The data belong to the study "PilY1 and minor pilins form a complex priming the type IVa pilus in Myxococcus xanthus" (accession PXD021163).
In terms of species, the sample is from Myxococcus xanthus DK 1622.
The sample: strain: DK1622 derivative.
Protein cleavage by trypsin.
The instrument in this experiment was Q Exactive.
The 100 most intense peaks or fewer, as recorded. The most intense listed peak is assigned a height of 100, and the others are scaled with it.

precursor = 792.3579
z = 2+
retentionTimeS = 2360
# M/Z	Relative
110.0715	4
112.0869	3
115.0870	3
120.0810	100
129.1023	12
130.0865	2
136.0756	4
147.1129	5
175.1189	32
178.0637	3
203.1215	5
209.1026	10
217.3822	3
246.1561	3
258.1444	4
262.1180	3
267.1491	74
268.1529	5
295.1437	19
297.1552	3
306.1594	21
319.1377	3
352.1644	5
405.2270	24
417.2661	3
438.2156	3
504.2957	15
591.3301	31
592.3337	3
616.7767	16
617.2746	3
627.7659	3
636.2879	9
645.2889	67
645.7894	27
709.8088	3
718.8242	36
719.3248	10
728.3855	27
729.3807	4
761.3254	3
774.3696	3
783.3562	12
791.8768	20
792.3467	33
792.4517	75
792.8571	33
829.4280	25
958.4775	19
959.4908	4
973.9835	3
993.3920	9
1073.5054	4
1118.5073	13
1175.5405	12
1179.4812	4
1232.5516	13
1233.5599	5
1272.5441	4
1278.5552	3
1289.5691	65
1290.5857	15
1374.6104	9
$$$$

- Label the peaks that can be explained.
  175.1189 -> y(1) | 306.1594 -> y(2) | 405.2270 -> y(3) | 504.2957 -> y(4) | 591.3301 -> y(5) | 728.3855 -> y(6) | 829.4280 -> y(7) | 958.4775 -> y(8) | 1118.5073 -> y(9) | 1232.5516 -> y(11) | 616.7767 -> y(11)^2 | 1289.5691 -> y(12) | 645.2889 -> y(12)^2 | 718.8242 -> y(13)^2 | 295.1437 -> b(2) | 352.1644 -> b(3) | 993.3920 -> b(9) | 1179.4812 -> b(11) | 1278.5552 -> b(12) | 1272.5441 -> y(12)-NH3 | 636.2879 -> y(12)-H2O^2 | 267.1491 -> a(2) | 783.3562 -> precursor-H2O^2 | 262.1180 -> int. FGG | 319.1377 -> int. FGGG | 110.0715 -> immonium H | 112.0869 -> immonium R-NH3 | 120.0810 -> immonium F | 268.1529 -> a(2) 13C | 592.3337 -> y(5) 13C | 617.2746 -> y(11)^2 13C | 645.7894 -> y(12)^2 13C | 719.3248 -> y(13)^2 13C | 1233.5599 -> y(11) 13C

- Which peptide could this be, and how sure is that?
  FFGGGC(+57.02)ETHSVVMR (very strong, 99%)

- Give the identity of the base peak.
  You are looking at immonium F at m/z 120.0810, which corresponds to the immonium ion of phenylalanine.

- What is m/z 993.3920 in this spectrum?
  The peak at m/z 993.3920 is the ion b(9), which here means the first 9 residues (FFGGGCETH), charge 1+.

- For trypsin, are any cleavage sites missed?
  There are none.

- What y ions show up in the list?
  y1, y2, y3, y4, y5, y6, y7, y8, y9, y11, y12 and y13.